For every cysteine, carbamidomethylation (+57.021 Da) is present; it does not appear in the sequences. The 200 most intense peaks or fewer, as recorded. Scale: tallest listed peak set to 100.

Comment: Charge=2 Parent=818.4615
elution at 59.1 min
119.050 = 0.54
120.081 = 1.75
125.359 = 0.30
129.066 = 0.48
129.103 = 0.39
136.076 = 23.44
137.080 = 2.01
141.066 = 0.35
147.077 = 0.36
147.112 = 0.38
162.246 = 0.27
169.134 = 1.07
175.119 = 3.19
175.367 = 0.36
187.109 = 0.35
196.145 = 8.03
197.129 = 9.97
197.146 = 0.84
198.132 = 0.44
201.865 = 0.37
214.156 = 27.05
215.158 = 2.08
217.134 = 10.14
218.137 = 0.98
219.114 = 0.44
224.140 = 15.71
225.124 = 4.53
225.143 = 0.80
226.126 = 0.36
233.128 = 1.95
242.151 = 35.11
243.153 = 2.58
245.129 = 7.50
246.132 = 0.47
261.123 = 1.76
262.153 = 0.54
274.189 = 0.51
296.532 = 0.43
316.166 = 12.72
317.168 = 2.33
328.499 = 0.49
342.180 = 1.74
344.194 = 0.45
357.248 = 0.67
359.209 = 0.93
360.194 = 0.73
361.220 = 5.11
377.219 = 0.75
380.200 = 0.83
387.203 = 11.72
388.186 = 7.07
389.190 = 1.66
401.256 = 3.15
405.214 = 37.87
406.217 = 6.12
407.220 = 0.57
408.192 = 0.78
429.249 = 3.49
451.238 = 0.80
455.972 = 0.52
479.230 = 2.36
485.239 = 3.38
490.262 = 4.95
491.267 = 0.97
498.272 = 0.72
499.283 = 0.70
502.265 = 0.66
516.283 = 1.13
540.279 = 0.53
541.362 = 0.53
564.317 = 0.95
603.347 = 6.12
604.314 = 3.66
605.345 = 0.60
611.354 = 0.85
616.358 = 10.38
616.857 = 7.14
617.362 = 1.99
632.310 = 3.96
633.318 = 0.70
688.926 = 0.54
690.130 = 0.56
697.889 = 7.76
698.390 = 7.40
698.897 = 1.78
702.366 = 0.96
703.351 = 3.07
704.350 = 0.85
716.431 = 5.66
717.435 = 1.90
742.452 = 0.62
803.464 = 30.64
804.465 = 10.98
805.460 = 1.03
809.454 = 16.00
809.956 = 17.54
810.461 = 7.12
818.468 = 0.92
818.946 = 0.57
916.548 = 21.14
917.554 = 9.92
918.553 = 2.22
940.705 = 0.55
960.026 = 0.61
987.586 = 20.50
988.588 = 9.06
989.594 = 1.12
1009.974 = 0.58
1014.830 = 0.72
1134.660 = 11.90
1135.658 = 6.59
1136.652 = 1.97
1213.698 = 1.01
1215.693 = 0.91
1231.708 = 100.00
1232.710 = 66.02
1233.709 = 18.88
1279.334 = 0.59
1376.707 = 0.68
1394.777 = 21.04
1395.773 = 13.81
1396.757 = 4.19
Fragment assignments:
  120.081 Imm-F
  136.076 Imm-Y
  137.080 Imm-Y iso1
  175.119 y1
  187.109 internal SV
  214.156 a2
  215.158 a2 iso1
  217.134 internal PF-CO
  218.137 internal PF-CO iso1
  219.114 internal FA
  224.140 b2-H2O
  225.124 b2-NH3
  225.143 b2-H2O iso1
  226.126 b2-NH3 iso1
  233.128 internal YP-CO
  242.151 b2
  243.153 b2 iso1
  245.129 internal PF
  246.132 internal PF iso1
  261.123 internal YP
  274.189 y2
  316.166 internal PFA
  317.168 internal PFA iso1
  344.194 y3-NH3
  361.220 y3
  377.219 a3
  387.203 b3-H2O
  388.186 b3-NH3
  389.190 b3-NH3 iso1
  405.214 b3
  406.217 b3 iso1
  407.220 b3 iso2
  408.192 internal YPF
  429.249 internal PFAI
  479.230 internal YPFA
  485.239 b4-NH3
  490.262 y4
  491.267 y4 iso1
  502.265 b4
  516.283 internal PFAIS
  603.347 y5
  616.358 y11²⁺
  616.857 y11²⁺ iso1
  617.362 y11²⁺ iso2
  632.310 b5-NH3
  633.318 b5-NH3 iso1
  697.889 y12²⁺
  698.390 y12²⁺ iso1
  698.897 y12²⁺ iso2
  702.366 b6-H2O
  703.351 b6-NH3
  704.350 b6-NH3 iso1
  716.431 y6
  717.435 y6 iso1
  803.464 y7
  804.465 y7 iso1
  809.454 parent-H2O²⁺
  809.956 parent-H2O²⁺ iso1
  810.461 parent-H2O²⁺ iso2
  916.548 y8
  917.554 y8 iso1
  918.553 y8 iso2
  987.586 y9
  988.588 y9 iso1
  989.594 y9 iso2
  1134.660 y10
  1135.658 y10 iso1
  1136.652 y10 iso2
  1213.698 y11-H2O
  1231.708 y11
  1232.710 y11 iso1
  1233.709 y11 iso2
  1394.777 y12
  1395.773 y12 iso1
Match: QLYPFAISLIESVR
Chance of being right: 99%
Modifications: none
Monoisotopic mass: 1634.9032 Da
Explained intensity: 92%
Protein match: Cytoplasmic dynein 1 heavy chain 1 (DYNC1H1, Q14204)
Residues: 773-786
Observed mass: 1634.908 Da
Order not fixed by the main ion series: Q1-L2

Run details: Source organism: Homo sapiens. The spectra were recorded with HCD fragmentation.